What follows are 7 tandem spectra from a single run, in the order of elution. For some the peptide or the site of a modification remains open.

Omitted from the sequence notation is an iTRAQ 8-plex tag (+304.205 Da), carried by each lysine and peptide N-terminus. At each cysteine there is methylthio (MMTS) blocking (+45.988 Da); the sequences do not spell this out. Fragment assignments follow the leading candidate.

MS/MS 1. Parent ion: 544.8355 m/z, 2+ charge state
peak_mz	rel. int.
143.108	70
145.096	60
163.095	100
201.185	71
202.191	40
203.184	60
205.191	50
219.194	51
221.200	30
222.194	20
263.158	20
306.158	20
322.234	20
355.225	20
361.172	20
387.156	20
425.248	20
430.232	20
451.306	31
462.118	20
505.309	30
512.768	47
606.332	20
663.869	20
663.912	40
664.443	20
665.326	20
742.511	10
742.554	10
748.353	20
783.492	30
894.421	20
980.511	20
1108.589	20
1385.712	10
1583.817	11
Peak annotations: nothing assigned
Call: none found

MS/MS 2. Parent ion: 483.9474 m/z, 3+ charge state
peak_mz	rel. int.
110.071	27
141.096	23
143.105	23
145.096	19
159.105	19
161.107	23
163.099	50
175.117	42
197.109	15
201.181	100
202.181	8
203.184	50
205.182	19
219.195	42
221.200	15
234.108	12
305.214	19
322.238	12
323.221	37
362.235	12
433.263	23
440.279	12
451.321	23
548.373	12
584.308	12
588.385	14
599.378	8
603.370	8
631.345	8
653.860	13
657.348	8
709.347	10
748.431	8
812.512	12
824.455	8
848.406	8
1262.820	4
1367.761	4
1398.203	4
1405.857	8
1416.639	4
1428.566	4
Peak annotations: nothing assigned
Call: unknown

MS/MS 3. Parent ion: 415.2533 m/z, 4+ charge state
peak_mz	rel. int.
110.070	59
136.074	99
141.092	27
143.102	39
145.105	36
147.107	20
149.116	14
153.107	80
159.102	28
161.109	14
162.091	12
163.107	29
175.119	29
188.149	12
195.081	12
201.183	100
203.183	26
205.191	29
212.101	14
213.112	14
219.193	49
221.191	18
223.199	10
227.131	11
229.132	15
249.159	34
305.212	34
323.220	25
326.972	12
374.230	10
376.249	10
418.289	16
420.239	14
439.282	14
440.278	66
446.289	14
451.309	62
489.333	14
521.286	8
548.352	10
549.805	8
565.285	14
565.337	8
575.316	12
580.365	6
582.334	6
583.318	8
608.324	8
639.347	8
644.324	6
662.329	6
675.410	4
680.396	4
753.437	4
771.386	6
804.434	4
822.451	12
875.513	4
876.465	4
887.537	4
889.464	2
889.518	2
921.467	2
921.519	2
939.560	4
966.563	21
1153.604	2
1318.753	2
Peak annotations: nothing assigned
Call: unassigned

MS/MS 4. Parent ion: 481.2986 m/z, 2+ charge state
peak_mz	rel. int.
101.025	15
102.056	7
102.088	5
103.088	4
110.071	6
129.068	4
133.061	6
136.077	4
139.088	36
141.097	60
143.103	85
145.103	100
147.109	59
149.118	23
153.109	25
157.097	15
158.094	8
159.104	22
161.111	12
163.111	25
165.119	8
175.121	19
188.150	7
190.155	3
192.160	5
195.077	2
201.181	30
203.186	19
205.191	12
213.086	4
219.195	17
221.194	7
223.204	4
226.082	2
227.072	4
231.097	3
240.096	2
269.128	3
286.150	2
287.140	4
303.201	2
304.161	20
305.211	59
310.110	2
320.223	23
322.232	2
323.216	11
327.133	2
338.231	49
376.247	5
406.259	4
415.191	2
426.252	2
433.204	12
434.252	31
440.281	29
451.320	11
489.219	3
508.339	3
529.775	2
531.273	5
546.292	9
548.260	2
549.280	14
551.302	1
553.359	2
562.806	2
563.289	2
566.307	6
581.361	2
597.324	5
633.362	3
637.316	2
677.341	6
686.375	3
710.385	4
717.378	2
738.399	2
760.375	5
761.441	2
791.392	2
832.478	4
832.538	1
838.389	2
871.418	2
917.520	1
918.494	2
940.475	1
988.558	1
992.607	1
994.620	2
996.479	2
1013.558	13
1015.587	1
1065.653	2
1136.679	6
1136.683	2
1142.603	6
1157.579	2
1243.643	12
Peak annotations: nothing assigned
Call: none found

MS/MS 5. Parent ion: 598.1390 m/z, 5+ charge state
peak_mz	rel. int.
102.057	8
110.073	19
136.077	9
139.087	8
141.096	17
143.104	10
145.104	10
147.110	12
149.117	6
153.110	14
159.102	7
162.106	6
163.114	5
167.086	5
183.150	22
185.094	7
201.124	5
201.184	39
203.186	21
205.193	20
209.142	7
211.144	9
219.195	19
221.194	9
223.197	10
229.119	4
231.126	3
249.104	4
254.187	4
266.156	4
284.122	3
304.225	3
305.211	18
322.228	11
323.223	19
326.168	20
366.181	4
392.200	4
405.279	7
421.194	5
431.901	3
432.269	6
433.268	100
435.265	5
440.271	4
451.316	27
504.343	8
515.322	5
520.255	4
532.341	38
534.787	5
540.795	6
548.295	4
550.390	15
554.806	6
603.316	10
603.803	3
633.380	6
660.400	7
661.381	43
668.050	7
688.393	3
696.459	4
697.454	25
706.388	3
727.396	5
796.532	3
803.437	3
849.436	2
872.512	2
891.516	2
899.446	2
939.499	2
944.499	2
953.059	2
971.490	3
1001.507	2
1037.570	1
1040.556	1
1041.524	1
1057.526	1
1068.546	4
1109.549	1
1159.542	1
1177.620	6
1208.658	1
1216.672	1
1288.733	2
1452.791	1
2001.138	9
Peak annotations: nothing assigned
Call: no reliable match

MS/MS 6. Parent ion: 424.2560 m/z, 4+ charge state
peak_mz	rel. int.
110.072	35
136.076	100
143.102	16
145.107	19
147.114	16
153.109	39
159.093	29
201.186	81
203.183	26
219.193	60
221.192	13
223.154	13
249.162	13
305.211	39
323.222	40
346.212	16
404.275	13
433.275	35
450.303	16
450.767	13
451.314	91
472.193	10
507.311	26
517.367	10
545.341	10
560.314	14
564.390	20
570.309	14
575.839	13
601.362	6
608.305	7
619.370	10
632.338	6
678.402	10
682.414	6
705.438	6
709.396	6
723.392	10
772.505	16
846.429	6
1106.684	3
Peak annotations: nothing assigned
Call: no peptide assigned

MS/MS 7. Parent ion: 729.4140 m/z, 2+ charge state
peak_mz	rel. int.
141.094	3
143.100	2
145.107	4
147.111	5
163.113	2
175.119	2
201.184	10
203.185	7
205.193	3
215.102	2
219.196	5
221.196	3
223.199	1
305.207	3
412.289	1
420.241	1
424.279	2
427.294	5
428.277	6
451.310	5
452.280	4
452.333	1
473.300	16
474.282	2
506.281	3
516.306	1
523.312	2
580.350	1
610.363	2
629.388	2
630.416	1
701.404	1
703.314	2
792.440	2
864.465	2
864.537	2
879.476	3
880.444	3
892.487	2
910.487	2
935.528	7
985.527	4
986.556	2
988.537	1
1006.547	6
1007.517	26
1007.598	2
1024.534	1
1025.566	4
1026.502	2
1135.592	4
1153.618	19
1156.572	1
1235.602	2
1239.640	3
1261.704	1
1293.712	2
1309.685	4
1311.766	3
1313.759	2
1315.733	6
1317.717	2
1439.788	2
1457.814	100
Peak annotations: nothing assigned
Call: not identified

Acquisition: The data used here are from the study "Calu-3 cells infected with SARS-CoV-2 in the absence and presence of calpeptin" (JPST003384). Species: Homo sapiens. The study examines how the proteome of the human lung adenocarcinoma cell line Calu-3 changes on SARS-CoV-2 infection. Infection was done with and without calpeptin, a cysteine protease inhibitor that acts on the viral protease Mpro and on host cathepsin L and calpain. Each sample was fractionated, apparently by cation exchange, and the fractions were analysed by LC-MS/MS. Sample conditions: strain: Calu-3; material: cells. Protease: trypsin. Mass spectrometer used: TripleTOF 5600.